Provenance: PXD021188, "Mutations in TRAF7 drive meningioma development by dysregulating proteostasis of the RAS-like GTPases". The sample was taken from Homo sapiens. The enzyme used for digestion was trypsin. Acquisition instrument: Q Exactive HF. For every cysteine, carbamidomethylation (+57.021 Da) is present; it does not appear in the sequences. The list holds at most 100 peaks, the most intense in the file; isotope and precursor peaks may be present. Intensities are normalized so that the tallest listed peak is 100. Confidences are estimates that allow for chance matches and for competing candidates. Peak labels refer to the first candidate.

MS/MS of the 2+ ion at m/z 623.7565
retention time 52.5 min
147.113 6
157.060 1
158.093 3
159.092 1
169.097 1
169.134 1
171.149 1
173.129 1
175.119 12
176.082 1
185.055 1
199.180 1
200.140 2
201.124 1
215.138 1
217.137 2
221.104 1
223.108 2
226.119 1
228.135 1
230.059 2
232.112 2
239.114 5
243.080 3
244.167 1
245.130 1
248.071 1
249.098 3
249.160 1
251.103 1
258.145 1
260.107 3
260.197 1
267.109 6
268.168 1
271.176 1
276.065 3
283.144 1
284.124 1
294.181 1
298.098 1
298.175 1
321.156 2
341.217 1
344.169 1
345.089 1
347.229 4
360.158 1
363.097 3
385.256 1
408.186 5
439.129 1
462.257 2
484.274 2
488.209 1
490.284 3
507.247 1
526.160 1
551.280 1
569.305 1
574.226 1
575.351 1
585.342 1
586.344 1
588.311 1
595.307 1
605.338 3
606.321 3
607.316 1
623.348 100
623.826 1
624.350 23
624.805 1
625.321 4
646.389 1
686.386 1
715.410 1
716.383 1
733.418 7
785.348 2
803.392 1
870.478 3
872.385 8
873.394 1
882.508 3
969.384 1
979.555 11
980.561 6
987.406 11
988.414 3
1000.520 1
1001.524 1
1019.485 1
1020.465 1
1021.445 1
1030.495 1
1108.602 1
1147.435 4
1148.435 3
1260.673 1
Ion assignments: 147.113 (y(1)), 260.197 (y(2)), 347.229 (y(3)), 462.257 (y(4)), 785.348 (y(6)), 872.385 (y(7)), 987.406 (y(8)), 1147.435 (y(9)), 574.226 (y(9)²⁺), 260.107 (b(2)), 607.316 (y(5)-H2O), 969.384 (y(8)-H2O), 232.112 (a(2)), 345.089 (int. CDS-H2O), 363.097 (int. CDS), 439.129 (int. CYD), 526.160 (int. DSCY), 873.394 (y(7) M+1), 988.414 (y(8) M+1), 1148.435 (y(9) M+1)
ID: VCDSCYDSIK (very high)
Modifications: only the fixed ones | Mass error: -1.7 ppm | Matched intensity: 18% | Protein match: WD repeat and FYVE domain-containing protein 1 (WDFY1, Q8IWB7) | Organism: Homo sapiens | Order not fixed by the main ion series: C5-Y6